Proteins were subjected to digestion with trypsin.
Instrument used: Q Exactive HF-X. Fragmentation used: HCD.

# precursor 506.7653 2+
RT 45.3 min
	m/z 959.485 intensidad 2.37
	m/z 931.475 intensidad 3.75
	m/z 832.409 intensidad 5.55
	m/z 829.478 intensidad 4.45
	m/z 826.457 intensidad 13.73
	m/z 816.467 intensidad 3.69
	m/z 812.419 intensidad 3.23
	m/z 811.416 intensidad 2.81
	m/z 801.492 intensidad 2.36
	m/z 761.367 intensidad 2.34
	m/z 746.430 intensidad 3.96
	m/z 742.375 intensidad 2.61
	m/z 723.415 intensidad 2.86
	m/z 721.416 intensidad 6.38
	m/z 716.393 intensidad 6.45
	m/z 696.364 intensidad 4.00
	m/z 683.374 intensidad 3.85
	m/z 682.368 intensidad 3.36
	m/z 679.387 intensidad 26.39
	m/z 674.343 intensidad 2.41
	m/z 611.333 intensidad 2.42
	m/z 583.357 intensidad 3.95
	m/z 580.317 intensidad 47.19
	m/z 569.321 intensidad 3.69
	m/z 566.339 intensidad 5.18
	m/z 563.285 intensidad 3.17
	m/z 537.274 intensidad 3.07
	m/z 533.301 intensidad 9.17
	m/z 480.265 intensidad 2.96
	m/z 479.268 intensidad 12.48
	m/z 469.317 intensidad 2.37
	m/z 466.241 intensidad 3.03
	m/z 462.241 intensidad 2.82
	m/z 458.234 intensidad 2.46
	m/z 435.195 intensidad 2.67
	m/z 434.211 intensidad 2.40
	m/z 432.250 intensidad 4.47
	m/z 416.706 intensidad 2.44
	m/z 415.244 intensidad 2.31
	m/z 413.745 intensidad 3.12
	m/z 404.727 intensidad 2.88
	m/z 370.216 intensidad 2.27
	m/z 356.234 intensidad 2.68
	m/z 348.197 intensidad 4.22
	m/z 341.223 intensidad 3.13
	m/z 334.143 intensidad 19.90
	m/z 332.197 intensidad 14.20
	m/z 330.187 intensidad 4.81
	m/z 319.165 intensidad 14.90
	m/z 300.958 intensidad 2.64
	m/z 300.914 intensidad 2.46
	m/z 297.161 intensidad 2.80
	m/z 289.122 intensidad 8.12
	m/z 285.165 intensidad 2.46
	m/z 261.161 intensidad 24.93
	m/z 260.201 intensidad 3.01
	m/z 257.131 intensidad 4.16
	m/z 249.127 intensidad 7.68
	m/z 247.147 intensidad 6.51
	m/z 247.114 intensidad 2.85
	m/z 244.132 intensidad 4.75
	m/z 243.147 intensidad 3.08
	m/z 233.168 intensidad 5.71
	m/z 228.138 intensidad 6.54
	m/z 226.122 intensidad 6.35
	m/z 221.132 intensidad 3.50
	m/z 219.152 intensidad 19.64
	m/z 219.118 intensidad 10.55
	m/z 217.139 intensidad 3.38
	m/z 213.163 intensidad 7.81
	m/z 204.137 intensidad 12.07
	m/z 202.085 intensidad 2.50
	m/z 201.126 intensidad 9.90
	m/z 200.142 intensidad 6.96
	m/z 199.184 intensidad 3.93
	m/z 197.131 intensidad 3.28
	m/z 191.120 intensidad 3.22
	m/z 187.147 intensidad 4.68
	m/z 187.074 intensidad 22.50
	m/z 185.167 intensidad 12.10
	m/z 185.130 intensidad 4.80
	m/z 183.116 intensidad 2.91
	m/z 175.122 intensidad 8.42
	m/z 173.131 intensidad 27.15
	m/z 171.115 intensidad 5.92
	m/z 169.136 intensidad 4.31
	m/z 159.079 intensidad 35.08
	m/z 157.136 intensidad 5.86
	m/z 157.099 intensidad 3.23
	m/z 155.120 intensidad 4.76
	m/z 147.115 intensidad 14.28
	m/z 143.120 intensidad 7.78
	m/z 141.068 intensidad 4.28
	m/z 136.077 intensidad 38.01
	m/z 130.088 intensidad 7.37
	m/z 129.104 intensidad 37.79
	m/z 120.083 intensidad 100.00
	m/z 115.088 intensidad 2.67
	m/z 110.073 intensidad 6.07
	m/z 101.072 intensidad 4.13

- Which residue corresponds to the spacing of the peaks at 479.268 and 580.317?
  The step is 101.049; threonine (T) has residue mass 101.048 and matches it.

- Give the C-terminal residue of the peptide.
  Lysine, K.

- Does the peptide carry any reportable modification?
  No modifications to list.

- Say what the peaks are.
  147.115  y1 +K
261.161  y2 +N
332.197  y3 +A
479.268  y4 +F
580.317  y5 +T
679.387  y6 +V
826.457  y7 +F
187.074  b2 +DA
334.143  b3 +F
129.104  y1-H2O
130.088  y1-NH3
243.147  y2-H2O
244.132  y2-NH3
462.241  y4-NH3
563.285  y5-NH3
404.727  y7-H2O++
159.079  a2
173.131  int(VT-CO)
183.116  int(VT-H2O)
201.126  int(VT)
219.152  int(FV-CO)
221.132  int(TF-CO)
247.147  int(FV)
249.127  int(TF)
330.187  int(FVT-H2O)
348.197  int(FVT)
434.211  int(TFAN)
120.083  F immonium

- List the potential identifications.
  DAFVTFANK
Confidence: 0.99

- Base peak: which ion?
  The signal at m/z 120.083 is annotated F immonium: the immonium ion of phenylalanine.

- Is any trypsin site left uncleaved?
  Count: 0.

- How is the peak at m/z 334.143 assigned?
  The signal at m/z 334.143 corresponds to b3, namely the first 3 residues (DAF), charge 1+.